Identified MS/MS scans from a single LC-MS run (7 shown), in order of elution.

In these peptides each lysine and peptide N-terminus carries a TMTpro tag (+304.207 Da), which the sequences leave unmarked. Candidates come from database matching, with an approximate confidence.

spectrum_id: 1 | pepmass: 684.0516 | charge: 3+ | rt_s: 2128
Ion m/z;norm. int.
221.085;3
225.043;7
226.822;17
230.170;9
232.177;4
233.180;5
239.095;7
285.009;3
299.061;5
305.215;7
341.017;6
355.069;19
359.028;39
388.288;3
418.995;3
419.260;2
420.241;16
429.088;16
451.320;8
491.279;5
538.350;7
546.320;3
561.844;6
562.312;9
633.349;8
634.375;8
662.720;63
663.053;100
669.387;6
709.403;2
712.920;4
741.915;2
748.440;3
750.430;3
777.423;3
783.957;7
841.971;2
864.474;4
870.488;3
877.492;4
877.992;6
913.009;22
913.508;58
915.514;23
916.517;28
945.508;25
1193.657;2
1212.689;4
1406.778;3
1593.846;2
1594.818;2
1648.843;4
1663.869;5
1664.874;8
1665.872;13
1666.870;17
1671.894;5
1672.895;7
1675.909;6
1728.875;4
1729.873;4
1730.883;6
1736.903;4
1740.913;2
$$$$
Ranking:
- DAAAGKNEM[+15.9949]SK (good, 90%)
Elemental formula: C68[13C]21H151N17[15N]6O28S; Explained intensity: 34%; Protein's organism: Bdellovibrio bacteriovorus; Neutral mass: 2049.133 Da
Ions assigned:
ion	m/z
tag ion	305.215
b1	420.241
y1	451.320
b2	491.279
y2	538.350
b6(2+)	561.844
b3	562.312
b4	633.349
prec-CH4SO(3+)	662.720
prec-CH4SO(3+) iso1	663.053
y7(2+)	709.403
y4-CH4SO	750.430
y5-CH4SO	864.474

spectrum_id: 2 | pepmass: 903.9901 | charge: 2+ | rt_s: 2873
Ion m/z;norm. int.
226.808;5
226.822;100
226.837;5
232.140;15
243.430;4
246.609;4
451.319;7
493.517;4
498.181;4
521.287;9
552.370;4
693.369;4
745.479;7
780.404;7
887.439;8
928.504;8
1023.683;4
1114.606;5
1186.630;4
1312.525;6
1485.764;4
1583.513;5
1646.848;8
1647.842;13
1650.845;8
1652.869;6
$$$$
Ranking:
- TDTASVSGTMTK (firm, 99%)
Elemental formula: C63[13C]14H133N15[15N]4O27S; Explained intensity: 17%; Protein's organism: Bdellovibrio bacteriovorus; Neutral mass: 1805.966 Da
Ions assigned:
ion	m/z
y1	451.319
b2	521.287
y2	552.370
b4	693.369
b5	780.404
y6	928.504
y8	1114.606

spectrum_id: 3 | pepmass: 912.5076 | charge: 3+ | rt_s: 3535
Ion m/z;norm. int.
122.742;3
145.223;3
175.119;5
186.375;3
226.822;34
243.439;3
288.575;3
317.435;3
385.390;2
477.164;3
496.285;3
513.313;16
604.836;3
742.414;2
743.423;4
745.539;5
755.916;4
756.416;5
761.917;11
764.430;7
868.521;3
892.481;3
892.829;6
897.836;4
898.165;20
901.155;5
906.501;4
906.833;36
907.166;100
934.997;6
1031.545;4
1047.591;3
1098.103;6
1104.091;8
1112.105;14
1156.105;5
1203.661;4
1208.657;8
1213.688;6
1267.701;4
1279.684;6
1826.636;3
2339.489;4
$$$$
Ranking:
- TIRPNTPESARPNEILEPLQR (good, 90%)
Elemental formula: C112[13C]7H200N34[15N]2O37; Explained intensity: 59%; Protein's organism: Bdellovibrio bacteriovorus; Neutral mass: 2734.501 Da
Ions assigned:
ion	m/z
y1	175.119
y4-NH3	496.285
y4	513.313
y10(2+)	604.836
b11-NH3(2+)	755.916
b11-NH3(2+) iso1	756.416
y13(2+)	761.917
b11(2+)	764.430
y7	868.521
prec-H2O(3+)	906.501
prec-NH3(3+)	906.833
prec-NH3(3+) iso1	907.166
b16(2+)	1047.591
b17(2+)	1112.105
y10	1208.657
b8	1213.688

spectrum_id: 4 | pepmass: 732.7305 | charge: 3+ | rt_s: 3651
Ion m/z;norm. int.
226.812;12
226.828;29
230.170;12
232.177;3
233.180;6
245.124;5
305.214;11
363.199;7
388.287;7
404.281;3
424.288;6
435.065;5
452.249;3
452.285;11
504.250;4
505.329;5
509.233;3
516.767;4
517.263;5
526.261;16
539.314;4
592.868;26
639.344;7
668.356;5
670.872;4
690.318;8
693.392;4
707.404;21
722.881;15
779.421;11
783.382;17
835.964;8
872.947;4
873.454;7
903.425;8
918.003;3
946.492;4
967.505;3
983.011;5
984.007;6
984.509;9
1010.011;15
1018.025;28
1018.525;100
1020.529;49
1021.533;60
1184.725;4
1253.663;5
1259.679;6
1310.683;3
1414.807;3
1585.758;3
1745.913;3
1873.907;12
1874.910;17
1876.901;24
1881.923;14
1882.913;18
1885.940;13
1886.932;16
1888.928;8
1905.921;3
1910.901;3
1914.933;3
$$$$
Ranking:
- FSEDNDKLIYTSR (firm, 99%)
Elemental formula: C85[13C]14H156N20[15N]4O31; Explained intensity: 25%; Protein's organism: Bdellovibrio bacteriovorus; Neutral mass: 2195.170 Da
Ions assigned:
ion	m/z
y2-NH3	245.124
tag ion	305.214
y3	363.199
a1	424.288
b1	452.285
y4-NH3	509.233
y4	526.261
b2	539.314
y7(2+)	592.868
y5	639.344
b3	668.356
y9(2+)	707.404
b7(2+)	722.881
b8(2+)	779.421
b4	783.382
b9(2+)	835.964
y12(2+)	872.947
y12(2+) iso1	873.454
y7	1184.725
Further peaks fit a co-eluting peptide: M[+15.9949]IQEQTMLNVADNSGAR (3+, m/z 733.37): y5 504.250, y7 690.318, b3 693.392, y9 903.425

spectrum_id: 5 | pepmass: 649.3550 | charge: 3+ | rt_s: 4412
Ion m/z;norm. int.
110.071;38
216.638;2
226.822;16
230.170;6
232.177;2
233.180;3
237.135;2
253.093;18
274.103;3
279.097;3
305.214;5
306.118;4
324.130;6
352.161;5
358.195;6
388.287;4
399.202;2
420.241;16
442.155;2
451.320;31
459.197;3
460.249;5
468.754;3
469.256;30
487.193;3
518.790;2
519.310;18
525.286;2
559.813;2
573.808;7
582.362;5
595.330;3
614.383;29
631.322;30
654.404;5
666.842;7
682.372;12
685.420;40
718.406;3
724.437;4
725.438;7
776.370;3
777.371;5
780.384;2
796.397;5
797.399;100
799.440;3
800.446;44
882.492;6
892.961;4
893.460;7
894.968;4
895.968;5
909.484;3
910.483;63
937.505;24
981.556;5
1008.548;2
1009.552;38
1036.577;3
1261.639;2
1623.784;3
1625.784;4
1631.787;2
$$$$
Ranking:
- DVYDLVHDAYK (firm, 99%)
Elemental formula: C77[13C]14H138N16[15N]4O26; Explained intensity: 81%; Protein's organism: Bdellovibrio bacteriovorus; Neutral mass: 1945.043 Da
Ions assigned:
ion	m/z
imm. H	110.071
internal VH	237.135
internal HD	253.093
internal YD	279.097
tag ion	305.214
internal HDA	324.130
internal VHD	352.161
b1	420.241
y1	451.320
y5-H2O(2+)	460.249
y5(2+)	469.256
internal HDAY	487.193
y6(2+)	518.790
b2	519.310
b7(2+)	573.808
y2	614.383
b8(2+)	631.322
b9(2+)	666.842
b3	682.372
y3	685.420
b4	797.399
y4	800.446
a5	882.492
b5	910.483
y5	937.505
a6	981.556
b6	1009.552
y6	1036.577
b8	1261.639

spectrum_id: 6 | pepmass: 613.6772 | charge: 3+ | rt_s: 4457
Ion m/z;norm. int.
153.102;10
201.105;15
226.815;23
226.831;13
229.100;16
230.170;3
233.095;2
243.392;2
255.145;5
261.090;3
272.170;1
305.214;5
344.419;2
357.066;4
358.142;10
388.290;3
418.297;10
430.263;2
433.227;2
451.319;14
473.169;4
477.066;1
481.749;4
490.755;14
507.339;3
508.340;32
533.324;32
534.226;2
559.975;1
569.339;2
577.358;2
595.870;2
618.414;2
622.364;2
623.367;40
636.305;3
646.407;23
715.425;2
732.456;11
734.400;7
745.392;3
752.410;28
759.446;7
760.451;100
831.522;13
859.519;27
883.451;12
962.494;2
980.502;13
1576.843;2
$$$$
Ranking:
- LDLNVPMEDGK (firm, 99%)
Elemental formula: C68[13C]14H137N15[15N]4O25S; Explained intensity: 82%; Protein's organism: Bdellovibrio bacteriovorus; Neutral mass: 1838.010 Da
Ions assigned:
ion	m/z
internal PM-CO	201.105
internal PM	229.100
internal ME-CO	233.095
internal ME	261.090
tag ion	305.214
internal PME	358.142
b1	418.297
y5-H2O(2+)	433.227
y1	451.319
internal PMED	473.169
y6-H2O(2+)	481.749
y6(2+)	490.755
y2	508.340
b2	533.324
a3	618.414
y3	623.367
b3	646.407
a4	732.456
y4-H2O	734.400
y4	752.410
b4	760.451
a5	831.522
b5	859.519
y5	883.451
y6-H2O	962.494
y6	980.502

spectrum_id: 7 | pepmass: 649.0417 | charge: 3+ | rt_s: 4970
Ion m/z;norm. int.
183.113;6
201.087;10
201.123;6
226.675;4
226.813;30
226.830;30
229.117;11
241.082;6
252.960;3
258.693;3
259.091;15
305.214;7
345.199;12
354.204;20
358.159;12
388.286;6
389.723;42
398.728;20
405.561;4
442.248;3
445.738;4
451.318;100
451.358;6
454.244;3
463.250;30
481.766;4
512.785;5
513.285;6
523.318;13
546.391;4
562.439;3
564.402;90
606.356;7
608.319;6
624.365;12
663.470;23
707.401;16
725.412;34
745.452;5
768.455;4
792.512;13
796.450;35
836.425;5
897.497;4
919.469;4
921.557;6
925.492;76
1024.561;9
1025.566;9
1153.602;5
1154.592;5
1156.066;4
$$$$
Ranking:
- AFTTAEVEEVLK (firm, 99%)
Elemental formula: C76[13C]14H147N15[15N]4O27; Explained intensity: 66%; Protein's organism: Bdellovibrio bacteriovorus; Neutral mass: 1944.103 Da
Ions assigned:
ion	m/z
internal AE	201.087
internal EV-CO	201.123
internal EV	229.117
internal EE-H2O	241.082
internal EE	259.091
tag ion	305.214
internal EVE	358.159
y1	451.318
b2	523.318
y2-H2O	546.391
y2	564.402
b3-H2O	606.356
b3	624.365
y3	663.470
b4-H2O	707.401
b4	725.412
a5	768.455
y4	792.512
b5	796.450
a6	897.497
y5	921.557
b6	925.492
b7	1024.561
b7 iso1	1025.566
b8	1153.602

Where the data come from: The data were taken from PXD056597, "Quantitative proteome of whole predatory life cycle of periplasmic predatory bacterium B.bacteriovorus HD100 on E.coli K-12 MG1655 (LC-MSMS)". Species: Bdellovibrio bacteriovorus HD100. Recorded for this sample: strain: HD100 and K-12 MG1655; material: cell pellet; genotype: wild type; medium: Ca/HEPES buffer. Digestion enzyme: trypsin. The experiment used Orbitrap Fusion Lumos as its mass spectrometer.